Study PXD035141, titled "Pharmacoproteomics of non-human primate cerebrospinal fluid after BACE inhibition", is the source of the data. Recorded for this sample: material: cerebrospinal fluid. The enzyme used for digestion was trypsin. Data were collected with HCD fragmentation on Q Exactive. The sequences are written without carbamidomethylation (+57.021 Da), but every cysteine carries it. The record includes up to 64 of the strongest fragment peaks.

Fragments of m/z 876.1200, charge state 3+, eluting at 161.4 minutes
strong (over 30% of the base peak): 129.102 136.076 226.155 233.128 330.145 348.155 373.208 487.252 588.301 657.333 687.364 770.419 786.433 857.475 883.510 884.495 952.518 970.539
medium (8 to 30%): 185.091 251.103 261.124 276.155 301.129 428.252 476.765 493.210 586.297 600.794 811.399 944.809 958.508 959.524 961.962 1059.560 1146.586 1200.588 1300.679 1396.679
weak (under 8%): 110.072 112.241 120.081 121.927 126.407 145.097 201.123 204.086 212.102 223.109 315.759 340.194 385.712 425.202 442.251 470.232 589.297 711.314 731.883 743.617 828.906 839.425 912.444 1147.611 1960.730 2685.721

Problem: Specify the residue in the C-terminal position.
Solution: Glutamate (E).

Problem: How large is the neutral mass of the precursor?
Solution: Neutral mass = 3 × (m/z − 1.00728) = 2625.338 Da.

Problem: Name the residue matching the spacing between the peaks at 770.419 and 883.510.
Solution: They sit 113.091 apart, and that matches leucine or isoleucine (L/I) (residue mass 113.084).

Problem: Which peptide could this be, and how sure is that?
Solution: HYTIAALLSPYSYSTTAVVTNPKE 99%

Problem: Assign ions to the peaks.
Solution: 373.208 = y3, 770.419 = b7, 136.076 = immonium Y, 883.510 = b8, 657.333 = b6, 970.539 = b9, 226.155 = int. PK, 487.252 = y4, 687.364 = y6, 330.145 = int. SPY-H2O, 786.433 = y7, 588.301 = y5, 857.475 = y8, 348.155 = int. SPY, 233.128 = int. PY-CO, 952.518 = b9-H2O, 958.508 = y9, 301.129 = b2, 1146.586 = y11, 1059.560 = y10, 261.124 = int. PY, 586.297 = b5, 476.765 = b9-H2O++, 251.103 = int. YS, 276.155 = y2, 1396.679 = y13, 185.091 = int. SP, 442.251 = b8++, 385.712 = b7++, 201.123 = int. LS, 731.883 = b13-H2O++, 223.109 = int. YS-CO, 828.906 = y15++, 470.232 = y4-NH3, 340.194 = int. NPK, 212.102 = int. NP, 110.072 = immonium H

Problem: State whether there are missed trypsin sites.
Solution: Count: 1. Location: after K23.